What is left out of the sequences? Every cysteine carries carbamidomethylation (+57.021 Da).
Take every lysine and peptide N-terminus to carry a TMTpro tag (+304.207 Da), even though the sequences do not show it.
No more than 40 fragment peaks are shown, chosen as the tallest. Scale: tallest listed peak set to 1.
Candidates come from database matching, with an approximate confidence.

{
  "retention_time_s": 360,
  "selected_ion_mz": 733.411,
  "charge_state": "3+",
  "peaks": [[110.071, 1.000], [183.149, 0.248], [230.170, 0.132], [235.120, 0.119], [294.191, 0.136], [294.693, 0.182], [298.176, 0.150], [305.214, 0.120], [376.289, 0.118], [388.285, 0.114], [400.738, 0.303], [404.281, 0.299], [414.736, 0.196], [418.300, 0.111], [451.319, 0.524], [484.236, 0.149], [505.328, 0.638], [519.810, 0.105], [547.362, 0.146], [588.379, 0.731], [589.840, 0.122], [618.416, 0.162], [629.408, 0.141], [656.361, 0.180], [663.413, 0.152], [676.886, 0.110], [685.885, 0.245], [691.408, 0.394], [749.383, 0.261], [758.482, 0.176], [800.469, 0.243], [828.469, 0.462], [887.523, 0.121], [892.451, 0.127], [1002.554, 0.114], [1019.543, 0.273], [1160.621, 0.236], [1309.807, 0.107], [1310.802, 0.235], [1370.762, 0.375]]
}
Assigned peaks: y1 at 451.319, y2 at 588.379, y2^2 at 294.693, y4 at 758.482, y5 at 887.523, y6 at 1002.554, y8 at 1160.621, y10 at 1370.762, y10^2 at 685.885, b1 at 404.281, b2 at 505.328, b3 at 691.408, b4 at 828.469, b4^2 at 414.736, b6^2 at 519.810, b9^2 at 656.361, b11^2 at 749.383, y10-18^2 at 676.886, b8-18^2 at 589.840, a1 at 376.289, a3 at 663.413, a4 at 800.469, internal-HP at 235.120, internal-PLS at 298.176, internal-PLSAD at 484.236, H immonium at 110.071, tag ion at 305.214
Possible identities:
1. VTWHPLSADEGLHK: 0.99
Modified residues: only the fixed ones; Formula: C88[13C]14H158N22[15N]4O27; Monoisotopic mass: 2197.2141 Da; Share of listed intensity explained: 77%; Backbone bonds with an ion: 11 of 13; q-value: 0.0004; Species: Homo sapiens

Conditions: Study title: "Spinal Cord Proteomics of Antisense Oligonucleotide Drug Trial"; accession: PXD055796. The sample derives from Homo sapiens. Conditions of this sample: run type: fraction series; material: spinal cord tissue; extract: high-pH reversed-phase peptide fraction; fraction: 05. The protease used was trypsin. The measurements used Orbitrap Astral as the mass spectrometer and HCD for fragmentation.